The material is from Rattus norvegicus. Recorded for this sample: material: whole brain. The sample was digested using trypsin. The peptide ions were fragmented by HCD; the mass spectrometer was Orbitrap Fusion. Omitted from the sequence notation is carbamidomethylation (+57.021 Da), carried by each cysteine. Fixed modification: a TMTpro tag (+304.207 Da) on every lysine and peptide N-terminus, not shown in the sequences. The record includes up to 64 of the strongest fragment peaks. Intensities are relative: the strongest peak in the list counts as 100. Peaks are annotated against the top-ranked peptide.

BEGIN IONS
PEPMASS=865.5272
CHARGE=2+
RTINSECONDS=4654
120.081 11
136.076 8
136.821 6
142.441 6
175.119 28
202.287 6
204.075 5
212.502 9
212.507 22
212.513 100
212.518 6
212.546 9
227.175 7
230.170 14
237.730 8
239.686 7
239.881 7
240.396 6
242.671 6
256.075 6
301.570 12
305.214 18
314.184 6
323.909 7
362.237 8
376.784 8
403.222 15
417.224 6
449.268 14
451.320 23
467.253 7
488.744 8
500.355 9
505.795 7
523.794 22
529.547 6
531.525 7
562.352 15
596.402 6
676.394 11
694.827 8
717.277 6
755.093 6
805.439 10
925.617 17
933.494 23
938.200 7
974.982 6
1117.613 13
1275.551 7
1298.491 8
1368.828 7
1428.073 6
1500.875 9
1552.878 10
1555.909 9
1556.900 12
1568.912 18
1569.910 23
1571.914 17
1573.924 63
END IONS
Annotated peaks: 175.12 (y1+ +R), 500.36 (y4+ +VLI), 925.62 (y8+), 1368.83 (y12+), 362.24 (b1+ +G), 449.27 (b2+ +S), 562.35 (b3+ +L), 676.39 (b4+ +N), 805.44 (b5+ +E), 933.49 (b6+ +Q), 1117.61 (b8+ +IA), 305.21 (cleaved tag)
Best candidate: GSLNEQIALVLIR (99%)
Formula: C71[13C]7H137N19[15N]2O22; Matched intensity: 22%; Cleavages seen: 9 of 12; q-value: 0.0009; Precursor neutral mass: 1729.040 Da; Stretches of unproven order: I7-A8, V10-I12